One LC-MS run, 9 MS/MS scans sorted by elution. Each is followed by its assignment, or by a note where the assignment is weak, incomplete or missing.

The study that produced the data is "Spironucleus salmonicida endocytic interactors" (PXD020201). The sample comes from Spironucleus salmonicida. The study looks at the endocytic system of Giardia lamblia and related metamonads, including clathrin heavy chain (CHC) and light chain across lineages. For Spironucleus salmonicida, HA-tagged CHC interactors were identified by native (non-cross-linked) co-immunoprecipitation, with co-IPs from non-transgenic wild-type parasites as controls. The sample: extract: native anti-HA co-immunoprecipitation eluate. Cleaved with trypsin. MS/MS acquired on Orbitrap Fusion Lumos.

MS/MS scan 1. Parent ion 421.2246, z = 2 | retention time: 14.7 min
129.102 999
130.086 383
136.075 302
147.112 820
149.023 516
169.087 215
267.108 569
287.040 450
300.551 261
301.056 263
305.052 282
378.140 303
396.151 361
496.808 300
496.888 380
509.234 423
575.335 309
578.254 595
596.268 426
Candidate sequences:
1. HEEISVK - 90%
Modified residues: none | Mass error: +0.6 ppm | Cleavages seen: 5 of 6 | From protein: Protein kinase domain-containing protein (SS50377_18364, V6LC62) | Neutral mass: 840.435 Da
Peaks accounted for: 147.112 -> y1, 575.335 -> y5, 267.108 -> b2, 396.151 -> b3, 509.234 -> b4, 596.268 -> b5, 129.102 -> y1-H2O, 130.086 -> y1-NH3, 378.140 -> b3-H2O, 578.254 -> b5-H2O

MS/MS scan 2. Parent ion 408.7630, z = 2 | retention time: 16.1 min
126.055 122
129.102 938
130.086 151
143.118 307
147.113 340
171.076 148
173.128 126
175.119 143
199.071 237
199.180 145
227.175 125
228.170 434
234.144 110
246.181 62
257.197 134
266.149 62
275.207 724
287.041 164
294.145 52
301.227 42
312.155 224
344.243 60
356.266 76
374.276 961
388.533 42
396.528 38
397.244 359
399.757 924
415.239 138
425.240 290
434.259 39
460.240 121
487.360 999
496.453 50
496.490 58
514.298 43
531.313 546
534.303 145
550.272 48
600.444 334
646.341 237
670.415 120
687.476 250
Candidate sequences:
1. ESLIVKK - 98%
Modified residues: none | Mass error: -0.3 ppm | Cleavages seen: 6 of 6 | Neutral mass: 815.511 Da
Peaks accounted for: 147.113 -> y1, 275.207 -> y2, 374.276 -> y3, 487.360 -> y4, 600.444 -> y5, 687.476 -> y6, 344.243 -> y6++, 670.415 -> b6, 129.102 -> y1-H2O, 130.086 -> y1-NH3, 257.197 -> y2-H2O, 356.266 -> y3-H2O, 199.071 -> b2-H2O, 312.155 -> b3-H2O, 425.240 -> b4-H2O, 399.757 -> p-H2O++, 199.180 -> int(LI-CO), 227.175 -> int(LI), 228.170 -> int(VK)

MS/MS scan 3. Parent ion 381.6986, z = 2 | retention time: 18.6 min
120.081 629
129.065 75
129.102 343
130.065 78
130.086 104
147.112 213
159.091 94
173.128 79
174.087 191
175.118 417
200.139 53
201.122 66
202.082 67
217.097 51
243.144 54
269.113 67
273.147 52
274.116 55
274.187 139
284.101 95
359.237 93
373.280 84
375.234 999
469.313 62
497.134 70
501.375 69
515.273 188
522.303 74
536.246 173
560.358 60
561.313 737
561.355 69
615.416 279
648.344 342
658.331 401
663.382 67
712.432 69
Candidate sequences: no peptide assigned
Neutral mass: 761.383 Da

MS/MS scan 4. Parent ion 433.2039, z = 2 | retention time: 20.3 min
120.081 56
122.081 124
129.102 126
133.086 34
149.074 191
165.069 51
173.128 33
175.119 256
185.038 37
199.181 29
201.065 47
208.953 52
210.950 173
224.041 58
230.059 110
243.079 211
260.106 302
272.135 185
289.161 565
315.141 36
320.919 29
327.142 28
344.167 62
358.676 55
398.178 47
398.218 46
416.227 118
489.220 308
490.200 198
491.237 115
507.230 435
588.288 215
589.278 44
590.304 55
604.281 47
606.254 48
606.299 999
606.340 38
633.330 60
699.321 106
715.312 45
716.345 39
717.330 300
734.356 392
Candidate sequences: unknown
Neutral mass: 864.393 Da

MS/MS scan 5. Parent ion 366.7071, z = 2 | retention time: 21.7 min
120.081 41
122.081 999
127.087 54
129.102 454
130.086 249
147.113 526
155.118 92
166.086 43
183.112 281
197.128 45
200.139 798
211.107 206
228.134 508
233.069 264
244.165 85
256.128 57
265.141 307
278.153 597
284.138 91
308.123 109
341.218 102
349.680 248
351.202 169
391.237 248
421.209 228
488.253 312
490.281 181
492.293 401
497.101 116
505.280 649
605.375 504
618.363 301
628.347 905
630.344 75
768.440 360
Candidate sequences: no peptide assigned
Neutral mass: 731.400 Da

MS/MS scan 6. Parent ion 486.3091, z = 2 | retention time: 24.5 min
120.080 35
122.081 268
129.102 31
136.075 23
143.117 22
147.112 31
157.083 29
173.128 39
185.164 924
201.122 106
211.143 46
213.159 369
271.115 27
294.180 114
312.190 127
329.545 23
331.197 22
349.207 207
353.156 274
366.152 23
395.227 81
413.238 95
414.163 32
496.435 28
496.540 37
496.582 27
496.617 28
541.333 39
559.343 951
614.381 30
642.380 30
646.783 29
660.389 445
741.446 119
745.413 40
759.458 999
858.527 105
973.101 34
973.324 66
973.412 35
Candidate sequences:
1. LVVTPLTTK - 98%
Modified residues: none | Mass error: -2.7 ppm | Cleavages seen: 6 of 8 | From protein: Dynein heavy chain (SS50377_18281, V6LE55) | Neutral mass: 970.604 Da
Peaks accounted for: 147.112 -> y1, 349.207 -> y3, 559.343 -> y5, 660.389 -> y6, 759.458 -> y7, 858.527 -> y8, 213.159 -> b2, 129.102 -> y1-H2O, 331.197 -> y3-H2O, 541.333 -> y5-H2O, 642.380 -> y6-H2O, 741.446 -> y7-H2O, 185.164 -> a2, 173.128 -> int(VT-CO), 201.122 -> int(VT), 211.143 -> int(PL), 294.180 -> int(TPL-H2O), 312.190 -> int(TPL), 413.238 -> int(TPLT)

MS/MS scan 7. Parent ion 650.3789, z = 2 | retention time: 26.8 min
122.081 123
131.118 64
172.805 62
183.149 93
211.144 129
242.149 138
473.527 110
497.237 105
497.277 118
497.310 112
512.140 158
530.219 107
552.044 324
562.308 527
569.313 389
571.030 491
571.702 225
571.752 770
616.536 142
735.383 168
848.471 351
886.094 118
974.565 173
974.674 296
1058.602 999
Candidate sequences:
1. LQPIILTGDTTK - 75%
Neutral mass: 1298.743 Da
Peaks accounted for: 735.383 -> y7, 848.471 -> y8, 1058.602 -> y10, 242.149 -> b2

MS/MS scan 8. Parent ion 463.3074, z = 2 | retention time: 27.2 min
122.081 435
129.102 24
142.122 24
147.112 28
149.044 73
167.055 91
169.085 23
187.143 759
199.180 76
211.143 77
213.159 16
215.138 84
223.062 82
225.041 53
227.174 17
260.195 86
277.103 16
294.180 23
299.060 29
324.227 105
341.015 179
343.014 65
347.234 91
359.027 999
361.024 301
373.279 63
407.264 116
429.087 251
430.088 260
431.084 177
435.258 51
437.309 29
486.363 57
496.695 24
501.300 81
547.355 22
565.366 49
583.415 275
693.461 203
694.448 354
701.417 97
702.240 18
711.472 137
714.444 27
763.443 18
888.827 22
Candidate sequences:
1. TIQPLILK - 95%
Modified residues: none | Mass error: -0.6 ppm | Cleavages seen: 6 of 7 | Neutral mass: 924.600 Da
Peaks accounted for: 147.112 -> y1, 260.195 -> y2, 373.279 -> y3, 486.363 -> y4, 583.415 -> y5, 711.472 -> y6, 215.138 -> b2, 129.102 -> y1-H2O, 694.448 -> y6-NH3, 187.143 -> a2, 324.227 -> int(PLI), 437.309 -> int(PLIL)

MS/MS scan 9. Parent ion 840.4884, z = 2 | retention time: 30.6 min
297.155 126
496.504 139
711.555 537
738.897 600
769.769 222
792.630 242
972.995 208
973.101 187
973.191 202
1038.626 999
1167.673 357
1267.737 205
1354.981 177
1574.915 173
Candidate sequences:
1. LNSVVEPLIQTPITR - 60%
Neutral mass: 1678.962 Da
Peaks accounted for: 1038.626 -> y9, 1167.673 -> y10, 297.155 -> b3-H2O